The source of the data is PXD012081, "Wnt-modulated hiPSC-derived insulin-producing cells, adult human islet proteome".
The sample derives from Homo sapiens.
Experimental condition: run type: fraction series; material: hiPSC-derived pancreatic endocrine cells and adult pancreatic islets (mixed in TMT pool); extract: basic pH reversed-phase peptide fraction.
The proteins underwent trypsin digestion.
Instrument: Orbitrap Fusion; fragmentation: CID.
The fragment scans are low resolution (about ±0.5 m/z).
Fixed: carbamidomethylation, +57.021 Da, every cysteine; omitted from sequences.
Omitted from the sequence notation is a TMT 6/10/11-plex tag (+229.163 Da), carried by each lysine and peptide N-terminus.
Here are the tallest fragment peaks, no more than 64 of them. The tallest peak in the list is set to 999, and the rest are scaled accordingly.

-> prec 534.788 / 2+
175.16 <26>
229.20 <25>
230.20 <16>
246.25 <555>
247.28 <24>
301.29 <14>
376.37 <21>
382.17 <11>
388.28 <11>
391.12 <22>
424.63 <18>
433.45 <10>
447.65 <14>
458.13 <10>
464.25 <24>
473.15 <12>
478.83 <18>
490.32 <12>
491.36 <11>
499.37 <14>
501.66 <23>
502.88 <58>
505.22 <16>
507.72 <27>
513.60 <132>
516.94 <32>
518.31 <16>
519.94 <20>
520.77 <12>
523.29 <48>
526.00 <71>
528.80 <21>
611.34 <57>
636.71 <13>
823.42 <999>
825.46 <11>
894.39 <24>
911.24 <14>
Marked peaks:
y1 +R: 175.16
y2 +A: 246.25
b2 +AY: 464.25
b3 +F: 611.34
b5 +PD: 823.42
b6 +A: 894.39
y2-NH3: 229.20
parent-H2O^2: 526.00
Best match: AYFPDAR - probable, 90%
Monoisotopic mass: 1067.5603 Da; Bonds covered: 4 of 6; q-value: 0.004; Protein match: FAD-dependent oxidoreductase domain-containing protein 2 (FOXRED2, Q8IWF2); Residues: 117-123; Residues the ladder does not order: A1-Y2, P4-D5